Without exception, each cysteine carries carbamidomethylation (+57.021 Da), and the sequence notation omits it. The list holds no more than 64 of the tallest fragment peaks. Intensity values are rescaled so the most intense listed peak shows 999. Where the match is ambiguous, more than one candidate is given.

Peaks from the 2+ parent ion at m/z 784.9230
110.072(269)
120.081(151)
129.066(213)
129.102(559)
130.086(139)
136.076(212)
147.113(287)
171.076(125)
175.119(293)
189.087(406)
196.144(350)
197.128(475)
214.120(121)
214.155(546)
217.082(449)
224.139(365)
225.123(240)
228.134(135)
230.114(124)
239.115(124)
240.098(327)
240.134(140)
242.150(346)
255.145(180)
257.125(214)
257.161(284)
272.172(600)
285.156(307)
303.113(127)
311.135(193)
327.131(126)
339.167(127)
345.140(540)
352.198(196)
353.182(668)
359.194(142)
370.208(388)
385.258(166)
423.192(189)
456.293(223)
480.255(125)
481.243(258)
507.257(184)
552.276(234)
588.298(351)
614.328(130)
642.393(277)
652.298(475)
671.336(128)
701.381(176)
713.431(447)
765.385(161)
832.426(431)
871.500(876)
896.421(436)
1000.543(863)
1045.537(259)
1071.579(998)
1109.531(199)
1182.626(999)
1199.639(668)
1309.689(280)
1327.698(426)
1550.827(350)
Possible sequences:
  QLQQAESAASVALPR (very high, 99%)
Calculated monoisotopic mass: 1567.8318 Da; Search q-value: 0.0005; Precursor neutral mass: 1567.831 Da; Order taken from the database: Q1-L2, S7-A8, S10-V11
Identified fragments: 1071.579 -> y11, 871.500 -> y9, 1000.543 -> y10, 353.182 -> b3-NH3, 1199.639 -> y12, 272.172 -> y2, 214.155 -> a2, 217.082 -> internal ES, 713.431 -> y7, 1327.698 -> y13, 189.087 -> internal ES-CO, 370.208 -> b3, 224.139 -> b2-H2O, 242.150 -> b2, 175.119 -> y1, 1309.689 -> y13-H2O, 642.393 -> y6, 481.243 -> b4-NH3, 225.123 -> b2-NH3, 552.276 -> b5-NH3, 456.293 -> y4, 257.125 -> internal QQ, 352.198 -> b3-H2O, 255.145 -> y2-NH3, 385.258 -> y3, 480.255 -> b4-H2O, 230.114 -> internal SAA

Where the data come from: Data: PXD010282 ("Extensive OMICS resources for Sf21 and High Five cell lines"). Species in the dataset: Spodoptera frugiperda and Trichoplusia ni. Experimental condition: strain: Sf21; material: cells; extract: tryptic peptides, high pH reversed-phase prefractionated; method: MaxQuant Andromeda peak list, HCD FTMS. Digest: trypsin. Where isotope peaks gave a fragment's charge, it was converted to its singly charged m/z.